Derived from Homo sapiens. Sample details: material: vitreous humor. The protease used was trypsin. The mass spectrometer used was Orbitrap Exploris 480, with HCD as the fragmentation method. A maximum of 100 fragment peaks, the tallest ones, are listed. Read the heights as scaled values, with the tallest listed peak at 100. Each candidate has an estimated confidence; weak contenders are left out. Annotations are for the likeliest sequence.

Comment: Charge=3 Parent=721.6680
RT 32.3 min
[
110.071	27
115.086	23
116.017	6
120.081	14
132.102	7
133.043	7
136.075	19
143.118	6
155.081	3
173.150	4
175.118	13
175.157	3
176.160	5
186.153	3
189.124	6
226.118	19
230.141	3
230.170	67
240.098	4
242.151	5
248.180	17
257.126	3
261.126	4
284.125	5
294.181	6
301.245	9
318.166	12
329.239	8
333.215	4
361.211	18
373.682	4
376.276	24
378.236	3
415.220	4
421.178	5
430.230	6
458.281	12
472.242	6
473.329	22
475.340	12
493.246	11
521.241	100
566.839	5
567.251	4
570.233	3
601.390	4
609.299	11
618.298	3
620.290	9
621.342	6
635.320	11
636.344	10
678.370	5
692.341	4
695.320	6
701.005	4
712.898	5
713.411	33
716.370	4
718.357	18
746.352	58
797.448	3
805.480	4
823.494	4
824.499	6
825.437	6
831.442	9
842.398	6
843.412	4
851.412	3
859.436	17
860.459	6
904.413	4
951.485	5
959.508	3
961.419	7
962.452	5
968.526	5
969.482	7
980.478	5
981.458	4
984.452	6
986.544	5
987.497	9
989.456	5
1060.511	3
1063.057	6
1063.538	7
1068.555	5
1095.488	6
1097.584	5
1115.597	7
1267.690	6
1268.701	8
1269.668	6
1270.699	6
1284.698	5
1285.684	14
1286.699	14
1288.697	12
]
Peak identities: [(132.102, "y1 +L"), (189.124, "y2 +G"), (318.166, "y3 +E"), (415.220, "y4 +P"), (472.242, "y5 +G"), (609.299, "y6 +H"), (361.211, "b1 +(tmt)-M"), (521.241, "b2 +C(cam)"), (618.298, "b3 +P"), (746.352, "b4 +Q"), (859.436, "b5 +L"), (987.497, "b6 +Q"), (692.341, "y7-CH4SO"), (969.482, "b6-H2O"), (333.215, "a1"), (493.246, "a2"), (718.357, "a4"), (831.442, "a5"), (284.125, "GPE internal"), (110.071, "imm H"), (133.043, "imm C(cam)"), (136.075, "imm Y"), (230.170, "cleaved tag")]
Call: (tmt)-MC(cam)PQLQQYEM(ox)HGPEGL, 0.99
Precursor mass error: +1.1 ppm; Bond coverage: 12 of 15; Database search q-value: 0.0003; From protein: Alpha-2-macroglobulin (A2M, P01023); Cleavage: one end was not made by the enzyme